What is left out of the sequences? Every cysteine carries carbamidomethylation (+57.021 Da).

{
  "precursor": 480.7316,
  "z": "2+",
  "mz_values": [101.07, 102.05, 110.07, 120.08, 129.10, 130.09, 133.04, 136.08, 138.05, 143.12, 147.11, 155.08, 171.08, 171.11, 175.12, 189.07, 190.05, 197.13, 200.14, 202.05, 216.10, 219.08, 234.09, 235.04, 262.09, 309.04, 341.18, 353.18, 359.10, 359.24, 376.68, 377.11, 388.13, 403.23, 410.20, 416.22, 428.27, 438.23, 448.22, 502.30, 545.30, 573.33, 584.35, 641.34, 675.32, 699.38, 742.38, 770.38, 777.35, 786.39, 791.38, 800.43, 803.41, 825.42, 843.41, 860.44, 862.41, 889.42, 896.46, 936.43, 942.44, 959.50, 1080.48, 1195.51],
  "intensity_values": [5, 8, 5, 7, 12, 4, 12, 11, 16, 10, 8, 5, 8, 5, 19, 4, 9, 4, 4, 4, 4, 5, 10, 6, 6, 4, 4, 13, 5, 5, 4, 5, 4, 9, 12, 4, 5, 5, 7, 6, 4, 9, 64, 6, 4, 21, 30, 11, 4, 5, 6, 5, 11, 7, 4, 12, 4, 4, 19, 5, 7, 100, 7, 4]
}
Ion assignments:
* 584.35 = y5+
* 699.38 = y6+
* 175.12 = y1+
* 133.04 = a1+
* 234.09 = a2+
* 262.09 = b2+
* 101.07 = imm Q
* 359.10 = b3-H2O+
* 800.43 = y7+
* 359.24 = y3+
* 377.11 = b3+
* 341.18 = y6-H2O++
Ranked matches:
1. CTDPQAIR: 99%
Modifications: only the fixed ones
Intensity explained: 25%
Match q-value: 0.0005
Observed mass: 959.449 Da
Order not fixed by the main ion series: P4-Q5, A6-I7

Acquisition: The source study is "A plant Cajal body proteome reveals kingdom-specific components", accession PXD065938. Sampled organism(s): Nicotiana benthamiana. Recorded for this sample: material: leaf nuclear fractions and isolated Cajal bodies; extract: fluorescence-activated sorted nuclei and particles, crosslink reversed; method: label-free, Orbitrap Exploris 480, top20 HCD; pooled peak list. For digestion, trypsin was used. The software merged each recognised isotope cluster into one peak at charge 1.